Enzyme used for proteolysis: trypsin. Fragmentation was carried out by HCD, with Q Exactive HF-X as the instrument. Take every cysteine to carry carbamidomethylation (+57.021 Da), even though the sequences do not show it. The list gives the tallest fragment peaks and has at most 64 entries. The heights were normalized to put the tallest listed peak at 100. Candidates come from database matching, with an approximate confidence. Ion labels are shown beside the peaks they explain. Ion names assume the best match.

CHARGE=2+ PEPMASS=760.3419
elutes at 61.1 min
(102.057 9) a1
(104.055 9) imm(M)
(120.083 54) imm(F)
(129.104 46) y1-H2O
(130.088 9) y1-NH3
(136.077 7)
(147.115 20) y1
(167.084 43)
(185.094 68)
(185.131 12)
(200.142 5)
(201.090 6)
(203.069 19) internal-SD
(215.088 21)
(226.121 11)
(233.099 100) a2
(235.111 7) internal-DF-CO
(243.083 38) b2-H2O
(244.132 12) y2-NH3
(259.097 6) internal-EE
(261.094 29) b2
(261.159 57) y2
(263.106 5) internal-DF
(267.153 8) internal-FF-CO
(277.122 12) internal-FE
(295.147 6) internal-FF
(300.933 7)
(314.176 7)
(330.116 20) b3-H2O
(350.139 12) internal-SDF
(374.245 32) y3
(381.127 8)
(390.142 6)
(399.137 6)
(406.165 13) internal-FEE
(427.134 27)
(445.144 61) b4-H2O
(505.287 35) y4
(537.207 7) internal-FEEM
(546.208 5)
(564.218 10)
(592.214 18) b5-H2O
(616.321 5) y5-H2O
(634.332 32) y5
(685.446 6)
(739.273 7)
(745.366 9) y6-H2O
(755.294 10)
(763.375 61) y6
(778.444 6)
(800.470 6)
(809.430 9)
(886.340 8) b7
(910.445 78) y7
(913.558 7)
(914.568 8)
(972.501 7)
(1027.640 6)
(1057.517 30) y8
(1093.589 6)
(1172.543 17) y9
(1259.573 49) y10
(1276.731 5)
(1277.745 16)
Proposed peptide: EMSDFFEEMLNK
How sure: 90%
Calculated monoisotopic mass: 1518.6371 Da
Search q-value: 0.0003
Organism: Carnobacterium maltaromaticum
Order taken from the database: E1-M2